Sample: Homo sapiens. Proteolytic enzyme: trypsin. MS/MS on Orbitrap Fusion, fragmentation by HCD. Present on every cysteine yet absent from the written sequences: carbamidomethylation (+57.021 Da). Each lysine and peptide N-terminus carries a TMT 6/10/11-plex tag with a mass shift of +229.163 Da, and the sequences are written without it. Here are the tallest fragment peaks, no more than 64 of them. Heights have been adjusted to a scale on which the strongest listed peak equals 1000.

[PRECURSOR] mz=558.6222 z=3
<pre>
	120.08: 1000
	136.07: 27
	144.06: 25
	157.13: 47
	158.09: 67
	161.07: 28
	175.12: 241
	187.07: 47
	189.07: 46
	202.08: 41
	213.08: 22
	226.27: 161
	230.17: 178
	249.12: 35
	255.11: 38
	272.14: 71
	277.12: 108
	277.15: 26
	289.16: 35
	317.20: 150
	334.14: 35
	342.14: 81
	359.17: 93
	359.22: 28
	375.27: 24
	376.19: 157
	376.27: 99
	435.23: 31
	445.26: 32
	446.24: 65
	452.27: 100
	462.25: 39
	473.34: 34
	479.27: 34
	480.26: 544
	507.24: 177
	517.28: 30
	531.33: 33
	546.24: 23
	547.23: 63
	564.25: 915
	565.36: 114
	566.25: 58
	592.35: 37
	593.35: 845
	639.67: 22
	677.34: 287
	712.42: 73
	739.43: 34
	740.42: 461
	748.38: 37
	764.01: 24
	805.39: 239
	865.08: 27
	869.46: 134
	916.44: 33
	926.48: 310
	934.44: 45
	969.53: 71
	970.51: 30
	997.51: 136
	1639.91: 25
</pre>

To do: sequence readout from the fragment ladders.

Since the precursor at m/z 558.6222 has charge 3+, its neutral mass is 1672.845 Da.

y series, reading in from the C-terminus, initial value water plus a proton (19.018):
y1 175.12: +156.10 = R
y2 289.16: +114.04 = N
y3 376.19: +87.03 = S
y4 507.24: +131.05 = M
y5 564.25: +57.01 = G
y6 677.34: +113.09 = L/I
y7 748.38: +71.04 = A
y8 805.39: +57.01 = G
y9 934.44: +129.05 = E
Step from the final y ion to the whole peptide (MH+): 739.41 = residues left unassigned

Starting from a proton (1.007), the b series reads from the N-terminus:
b1 317.20: +316.19 = S with the terminal +229.16
b2 480.26: +163.06 = Y
b3 593.35: +113.09 = L/I
b4 740.42: +147.07 = F
b5 869.46: +129.04 = E
b6 926.48: +57.02 = G
b7 997.51: +71.03 = A

Peptide matched to the spectrum: SYIFEGALGMSNR, computed mass 1672.845 Da. The steps do not tell L from I, so the letters chosen there are not shown by the ladders.

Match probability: 99%
What each peak is: immonium F 120.08; immonium Y 136.07; y1-NH3 158.09; internal GM-CO 161.07; y1 175.12; internal EG 187.07; internal GM 189.07; internal SN 202.08; tag ion 230.17; internal FE-CO 249.12; y2-NH3 272.14; internal FE 277.12; internal YI 277.15; y2 289.16; b1 317.20; internal FEG 334.14; y3-NH3 359.17; y3 376.19; a2 452.27; b2-H2O 462.25; b2 480.26; y4 507.24; y5-H2O 546.24; y5-NH3 547.23; y5 564.25; a3 565.36; b3 593.35; y6 677.34; a4 712.42; b4 740.42; y7 748.38; y8 805.39; b5 869.46; y9-H2O 916.44; b6 926.48; y9 934.44; a7 969.53; b7 997.51